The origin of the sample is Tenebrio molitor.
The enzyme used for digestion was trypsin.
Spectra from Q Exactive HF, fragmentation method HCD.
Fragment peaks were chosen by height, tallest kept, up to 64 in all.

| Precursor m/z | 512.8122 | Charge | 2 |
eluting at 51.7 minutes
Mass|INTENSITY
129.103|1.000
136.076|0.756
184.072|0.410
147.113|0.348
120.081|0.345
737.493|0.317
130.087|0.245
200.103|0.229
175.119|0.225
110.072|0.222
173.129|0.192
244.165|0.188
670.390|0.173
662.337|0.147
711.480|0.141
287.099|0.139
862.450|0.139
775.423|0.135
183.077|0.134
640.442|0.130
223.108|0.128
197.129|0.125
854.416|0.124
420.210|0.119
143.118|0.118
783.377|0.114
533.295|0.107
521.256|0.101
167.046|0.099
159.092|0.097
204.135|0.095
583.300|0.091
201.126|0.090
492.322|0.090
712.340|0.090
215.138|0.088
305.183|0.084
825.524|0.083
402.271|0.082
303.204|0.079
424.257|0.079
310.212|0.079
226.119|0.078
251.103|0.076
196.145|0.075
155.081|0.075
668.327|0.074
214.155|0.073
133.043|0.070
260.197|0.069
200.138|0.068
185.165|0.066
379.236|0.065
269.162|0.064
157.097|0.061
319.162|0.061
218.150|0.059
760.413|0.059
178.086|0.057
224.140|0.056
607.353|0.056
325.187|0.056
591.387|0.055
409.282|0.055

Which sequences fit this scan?
AQNPLVVVGK - 0.99

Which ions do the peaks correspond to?
147.113 → y1
204.135 → y2
303.204 → y3
402.271 → y4
711.480 → y7
825.524 → y8
200.103 → b2
129.103 → y1-H2O
130.087 → y1-NH3
183.077 → b2-NH3